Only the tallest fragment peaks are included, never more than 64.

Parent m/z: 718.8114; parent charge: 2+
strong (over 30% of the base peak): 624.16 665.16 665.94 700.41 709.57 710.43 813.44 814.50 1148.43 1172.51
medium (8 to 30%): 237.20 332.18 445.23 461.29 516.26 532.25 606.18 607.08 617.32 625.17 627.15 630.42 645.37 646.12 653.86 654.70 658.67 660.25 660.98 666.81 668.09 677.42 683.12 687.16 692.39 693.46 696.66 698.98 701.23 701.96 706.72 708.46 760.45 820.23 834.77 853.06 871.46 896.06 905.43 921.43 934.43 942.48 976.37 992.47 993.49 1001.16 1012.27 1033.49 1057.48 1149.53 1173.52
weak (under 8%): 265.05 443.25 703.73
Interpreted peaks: 332.18 y3, 461.29 y4, 532.25 y5, 645.37 y6, 760.45 y7, 1033.49 y9, 1148.43 y10, 905.43 b7, 976.37 b8, 443.25 y4-H2O, 660.25 b5-NH3, 709.57 precursor-H2O^2+, 1149.53 y10 13C
Candidate: C(cam)QDC(cam)LDLAEQGK - high
Mods: carbamidomethylation on C1 and carbamidomethylation on C4 | Elemental formula: C56H93N17O23S2 | Theoretical neutral mass: 1435.6072 Da | Precursor error: +0.8 ppm | Intensity explained: 24% | Bonds covered: 7 of 11 | Precursor neutral mass: 1435.608 Da

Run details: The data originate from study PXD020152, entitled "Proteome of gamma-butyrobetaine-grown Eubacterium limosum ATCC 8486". Taxonomy: Eubacterium limosum. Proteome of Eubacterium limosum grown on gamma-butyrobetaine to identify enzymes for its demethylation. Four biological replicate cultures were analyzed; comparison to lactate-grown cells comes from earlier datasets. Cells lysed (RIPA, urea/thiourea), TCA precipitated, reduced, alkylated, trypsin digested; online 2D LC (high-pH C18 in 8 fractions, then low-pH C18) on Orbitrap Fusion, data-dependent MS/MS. Recorded for this sample: strain: ATCC 8486; genome: CP019962.1; material: cells; treatment: gamma-butyrobetaine as growth substrate; dose: 50 mM; medium: defined anaerobic low salt medium. Digest: trypsin. Measurements were performed with Orbitrap Fusion as the instrument. Fragment masses are of low resolution, good to about 0.5 m/z.